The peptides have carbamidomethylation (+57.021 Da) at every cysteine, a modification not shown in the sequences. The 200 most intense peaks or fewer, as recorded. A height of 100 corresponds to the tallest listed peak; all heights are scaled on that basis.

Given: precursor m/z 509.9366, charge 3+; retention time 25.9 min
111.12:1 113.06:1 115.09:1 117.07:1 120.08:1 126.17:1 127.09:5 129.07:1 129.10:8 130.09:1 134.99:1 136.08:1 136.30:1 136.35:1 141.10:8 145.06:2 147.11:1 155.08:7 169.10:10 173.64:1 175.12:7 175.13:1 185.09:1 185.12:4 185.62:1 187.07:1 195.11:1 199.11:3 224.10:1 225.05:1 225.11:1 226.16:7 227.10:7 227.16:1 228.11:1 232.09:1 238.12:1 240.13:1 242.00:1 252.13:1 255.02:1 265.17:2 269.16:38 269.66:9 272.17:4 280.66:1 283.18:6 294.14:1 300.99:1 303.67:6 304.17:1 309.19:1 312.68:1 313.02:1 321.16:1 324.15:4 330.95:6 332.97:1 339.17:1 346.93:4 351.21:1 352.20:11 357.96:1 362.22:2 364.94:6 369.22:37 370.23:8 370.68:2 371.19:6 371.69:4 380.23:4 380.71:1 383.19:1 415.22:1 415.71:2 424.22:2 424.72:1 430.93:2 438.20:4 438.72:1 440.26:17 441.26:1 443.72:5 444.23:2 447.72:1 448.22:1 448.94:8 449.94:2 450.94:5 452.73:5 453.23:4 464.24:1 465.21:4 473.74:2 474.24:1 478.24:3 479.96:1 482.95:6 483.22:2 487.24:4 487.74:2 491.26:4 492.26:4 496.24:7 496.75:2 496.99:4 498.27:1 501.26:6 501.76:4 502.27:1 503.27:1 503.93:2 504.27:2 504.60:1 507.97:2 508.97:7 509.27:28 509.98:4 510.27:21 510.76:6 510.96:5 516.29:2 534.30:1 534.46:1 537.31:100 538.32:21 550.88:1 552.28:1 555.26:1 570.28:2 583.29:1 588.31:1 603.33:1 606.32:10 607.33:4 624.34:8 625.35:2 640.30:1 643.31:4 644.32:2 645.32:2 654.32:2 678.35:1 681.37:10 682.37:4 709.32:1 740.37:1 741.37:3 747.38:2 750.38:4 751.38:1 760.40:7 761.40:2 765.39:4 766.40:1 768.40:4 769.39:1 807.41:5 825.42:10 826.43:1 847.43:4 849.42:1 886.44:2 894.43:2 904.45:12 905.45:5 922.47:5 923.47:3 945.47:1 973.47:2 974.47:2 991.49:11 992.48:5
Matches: {"GPKPEPPGSGSPAPPR": "secure"}
PTMs: none | Chemical formula: C67H106N20O21 | Precursor mass error: +2.5 ppm | Bonds covered: 13 of 15 | Protein: G patch domain-containing protein 8 (GPATCH8, Q9UKJ3) | Precursor neutral mass: 1526.788 Da | Residues whose order the peaks leave open: G1-P2, E5-P6
Peak identities:
ion	m/z
y5	537.31
y5++	269.16
y3	369.22
y5 isotope	538.32
y4	440.26
b10	904.45
b11	991.49
b7++	352.20
b6	606.32
y9	825.42
y7	681.37
int. PA	169.10
y5++ isotope	269.66
int. PA-CO	141.10
y6	624.34
y3 isotope	370.23
int. PE	227.10
b2	155.08
y1	175.12
b11++	496.24
b8	760.40
int. PK	226.16
y11-H2O++	501.26
b6++	303.67
b3	283.18
y9-H2O	807.41
b11 isotope	992.48
b10++	452.73
y10	922.47
b10-H2O++	443.72
b10 isotope	905.45
a2	127.09
y11-H2O++ isotope	501.76
y7 isotope	682.37
b11-H2O++	487.24
int. PEP	324.15
y3++	185.12
y2	272.17
b9	847.43
b6 isotope	607.33
b5-H2O	491.26
b4	380.23
b10++ isotope	453.23
y8	768.40
y8-H2O	750.38
y10 isotope	923.47
int. PE-CO	199.11
b11-H2O	973.47
b8 isotope	761.40
int. PPGSGS	483.22
b10-H2O++ isotope	444.23
b11++ isotope	496.75
b11-H2O isotope	974.47
b10-H2O	886.44
p-H2O+++	503.93
b4-H2O	362.22
int. GS	145.06
b3-H2O	265.17
b11-H2O++ isotope	487.74
b9++	424.22
p-H2O+++ isotope	504.27
y6 isotope	625.35
y9 isotope	826.43
int. PP	195.11
y8-NH3	751.38
y8 isotope	769.39
y6++	312.68
y14-H2O++	678.35
b6-H2O	588.31
int. SGS	232.09
p-H2O+++ 2nd isotope	504.60
y4 isotope	441.26
b9++ isotope	424.72
b9-H2O++	415.22
int. PE isotope	228.11
b6++ isotope	304.17
b8++	380.71
int. SP	185.09
int. PPG	252.13
int. PPGS	339.17
y3-H2O	351.21
y3++ isotope	185.62
int. GS-CO	117.07
int. PK isotope	227.16

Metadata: Sample species: Homo sapiens. The digest was prepared with trypsin. Fragment ions were generated by HCD.